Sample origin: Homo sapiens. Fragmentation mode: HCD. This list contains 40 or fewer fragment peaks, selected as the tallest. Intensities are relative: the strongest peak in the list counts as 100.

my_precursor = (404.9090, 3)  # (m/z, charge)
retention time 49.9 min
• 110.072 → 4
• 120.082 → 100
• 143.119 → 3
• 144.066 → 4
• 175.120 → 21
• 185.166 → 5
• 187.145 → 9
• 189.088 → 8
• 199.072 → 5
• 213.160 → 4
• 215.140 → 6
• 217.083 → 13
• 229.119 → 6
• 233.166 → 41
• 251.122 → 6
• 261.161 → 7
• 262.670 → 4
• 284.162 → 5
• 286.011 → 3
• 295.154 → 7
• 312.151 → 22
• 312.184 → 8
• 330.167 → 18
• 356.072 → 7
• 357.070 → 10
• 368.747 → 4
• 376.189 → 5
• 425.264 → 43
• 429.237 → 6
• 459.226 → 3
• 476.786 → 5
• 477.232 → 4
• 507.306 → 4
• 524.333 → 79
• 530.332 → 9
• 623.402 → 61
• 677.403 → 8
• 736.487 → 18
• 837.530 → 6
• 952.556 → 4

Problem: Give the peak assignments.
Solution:
  175.12 y(1) +R
  425.26 y(3) +LH
  524.33 y(4) +V
  262.67 y(4) 2+
  623.40 y(5) +V
  736.49 y(6) +L
  368.75 y(6) 2+
  837.53 y(7) +T
  952.56 y(8) +D
  476.79 y(8) 2+
  261.16 b(2) +FL
  376.19 b(3) +D
  477.23 b(4) +T
  295.15 y(2)-NH3
  507.31 y(4)-NH3
  459.23 b(4)-H2O
  233.17 a(2)
  185.17 internal LV-CO
  187.15 internal TL-CO
  189.09 internal DT-CO
  199.07 internal DT-H2O
  213.16 internal LV
  215.14 internal TL
  217.08 internal DT
  229.12 internal LD
  330.17 internal LDT
  429.24 internal DTLV
  110.07 imm(H)
  120.08 imm(F)

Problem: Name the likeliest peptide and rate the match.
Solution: FLDTLVVLHR
Certainty: 0.99

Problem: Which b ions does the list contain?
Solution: b2, b3 and b4.